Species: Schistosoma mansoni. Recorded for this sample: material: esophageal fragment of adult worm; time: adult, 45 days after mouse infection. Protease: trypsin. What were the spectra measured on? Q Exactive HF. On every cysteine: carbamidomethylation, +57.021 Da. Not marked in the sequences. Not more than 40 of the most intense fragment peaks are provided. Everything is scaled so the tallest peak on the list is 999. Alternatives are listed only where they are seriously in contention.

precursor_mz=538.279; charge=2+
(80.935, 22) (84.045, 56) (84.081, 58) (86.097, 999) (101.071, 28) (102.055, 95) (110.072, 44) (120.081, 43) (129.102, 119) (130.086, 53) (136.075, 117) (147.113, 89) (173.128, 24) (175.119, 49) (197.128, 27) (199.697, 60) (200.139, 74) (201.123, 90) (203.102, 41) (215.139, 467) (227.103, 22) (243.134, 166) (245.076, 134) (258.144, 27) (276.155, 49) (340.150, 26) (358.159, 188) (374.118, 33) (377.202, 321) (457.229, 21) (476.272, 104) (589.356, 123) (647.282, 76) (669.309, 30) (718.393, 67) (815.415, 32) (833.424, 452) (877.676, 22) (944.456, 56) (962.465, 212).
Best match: LEDELVTEK (confidence 99%)
Modifications: none | Share of listed intensity explained: 86% | Backbone bonds with an ion: 8 of 8 | Neutral mass: 1074.543 Da | Residues the ladder does not order: none
Labelled peaks:
86.10 → L/I immonium
215.14 → a2
833.42 → y7
377.20 → y3
962.47 → y8
358.16 → b3
243.13 → b2
245.08 → int. ED
589.36 → y5
129.10 → y1-H2O
476.27 → y4
102.06 → E immonium
201.12 → int. VT
147.11 → y1
718.39 → y6
84.08 → K-NH3 immonium
84.05 → E-H2O immonium
944.46 → y8-H2O
130.09 → y1-NH3
276.16 → y2
374.12 → int. EDE
815.42 → y7-H2O
258.14 → y2-H2O
340.15 → b3-H2O
173.13 → int. VT-CO
457.23 → int. DELV